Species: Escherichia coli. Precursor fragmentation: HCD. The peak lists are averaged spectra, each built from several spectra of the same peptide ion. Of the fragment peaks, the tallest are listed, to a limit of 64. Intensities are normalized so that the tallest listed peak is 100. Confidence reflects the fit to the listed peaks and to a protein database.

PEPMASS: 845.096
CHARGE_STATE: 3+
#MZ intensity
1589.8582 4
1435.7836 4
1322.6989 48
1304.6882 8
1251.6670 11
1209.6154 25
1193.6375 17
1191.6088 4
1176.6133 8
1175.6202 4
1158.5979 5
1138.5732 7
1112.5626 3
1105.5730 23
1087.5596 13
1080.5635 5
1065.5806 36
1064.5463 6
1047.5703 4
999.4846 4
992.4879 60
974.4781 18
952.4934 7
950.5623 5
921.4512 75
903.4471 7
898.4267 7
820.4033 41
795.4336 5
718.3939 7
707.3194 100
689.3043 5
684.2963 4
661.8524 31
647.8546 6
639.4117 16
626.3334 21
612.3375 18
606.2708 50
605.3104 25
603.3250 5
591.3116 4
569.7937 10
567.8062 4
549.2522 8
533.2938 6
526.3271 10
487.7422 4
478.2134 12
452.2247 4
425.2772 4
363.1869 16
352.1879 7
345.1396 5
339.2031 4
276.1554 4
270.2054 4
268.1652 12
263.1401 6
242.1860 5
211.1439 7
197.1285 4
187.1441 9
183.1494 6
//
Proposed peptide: LPLTLM(+15.99)T(+42.01)LDDWALATITGADSEK (prob. 60%); LPLTLMT(+42.01)LDDW(+15.99)ALATITGADSEK (prob. 40%)
Protein match: tRNA-modifying protein YgfZ (ygfZ, P0ADE8)
Position in protein: 17-39
Fragment annotation (best match): 276.1554 y2 | 363.1869 y3 | 478.2134 y4 | 549.2522 y5 | 606.2708 y6 | 707.3194 y7 | 820.4033 y8 | 921.4512 y9 | 992.4879 y10 | 1105.5730 y11 | 1176.6133 y12 | 211.1439 b2 | 425.2772 b4 | 689.3043 y7-H2O | 903.4471 y9-H2O | 452.2247 y9-H2O^2+ | 974.4781 y10-H2O | 487.7422 y10-H2O^2+ | 1087.5596 y11-H2O | 1158.5979 y12-H2O | 183.1494 a2 | 345.1396 TGAD internal